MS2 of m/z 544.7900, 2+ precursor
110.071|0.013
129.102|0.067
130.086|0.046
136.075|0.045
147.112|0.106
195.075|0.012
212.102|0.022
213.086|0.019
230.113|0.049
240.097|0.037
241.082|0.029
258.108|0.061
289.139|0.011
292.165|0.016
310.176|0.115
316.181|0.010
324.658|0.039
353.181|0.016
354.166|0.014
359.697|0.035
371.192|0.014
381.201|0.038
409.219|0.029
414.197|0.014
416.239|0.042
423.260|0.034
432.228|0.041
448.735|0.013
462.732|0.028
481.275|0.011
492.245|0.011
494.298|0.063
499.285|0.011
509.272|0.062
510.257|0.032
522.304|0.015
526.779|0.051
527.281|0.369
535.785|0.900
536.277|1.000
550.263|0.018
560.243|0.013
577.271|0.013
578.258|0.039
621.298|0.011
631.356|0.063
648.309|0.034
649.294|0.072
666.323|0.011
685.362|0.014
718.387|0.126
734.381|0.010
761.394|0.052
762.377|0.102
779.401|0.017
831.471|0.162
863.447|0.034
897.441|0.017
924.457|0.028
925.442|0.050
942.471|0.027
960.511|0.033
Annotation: 147.112 is y1 | 310.176 is y2 | 423.260 is y3 | 494.298 is y4 | 631.356 is y5 | 316.181 is y5++ | 718.387 is y6 | 359.697 is y6++ | 831.471 is y7 | 416.239 is y7++ | 960.511 is y8 | 258.108 is b2 | 371.192 is b3 | 666.323 is b6 | 779.401 is b7 | 942.471 is b8 | 129.102 is y1-H2O | 130.086 is y1-NH3 | 292.165 is y2-H2O | 240.097 is b2-H2O | 241.082 is b2-NH3 | 353.181 is b3-H2O | 354.166 is b3-NH3 | 577.271 is b5-H2O | 578.258 is b5-NH3 | 289.139 is b5-H2O++ | 648.309 is b6-H2O | 649.294 is b6-NH3 | 324.658 is b6-H2O++ | 761.394 is b7-H2O | 762.377 is b7-NH3 | 381.201 is b7-H2O++ | 924.457 is b8-H2O | 925.442 is b8-NH3 | 462.732 is b8-H2O++ | 230.113 is a2 | 535.785 is precursor-H2O++ | 536.277 is precursor-NH3++ | 409.219 is int(LSHA) | 110.071 is imm(H) | 136.075 is imm(Y)
Suggested sequence: QELSHALYK
Probability: 99%
Competing matches: none
Mods: none | Molecular formula: C49H77N13O15 | Monoisotopic mass: 1087.5662 Da | Error: -0.7 ppm | Backbone bonds with an ion: 8 of 8 | Neutral mass: 1087.565 Da

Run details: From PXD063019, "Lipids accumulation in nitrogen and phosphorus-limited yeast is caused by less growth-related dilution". The study's record names Yarrowia lipolytica and Rhodotorula toruloides. Conditions of this sample: strain: IFO0880; material: cells; method: label-free data-dependent acquisition, Orbitrap Fusion Lumos. enzyme=trypsin. Fragmentation | HCD.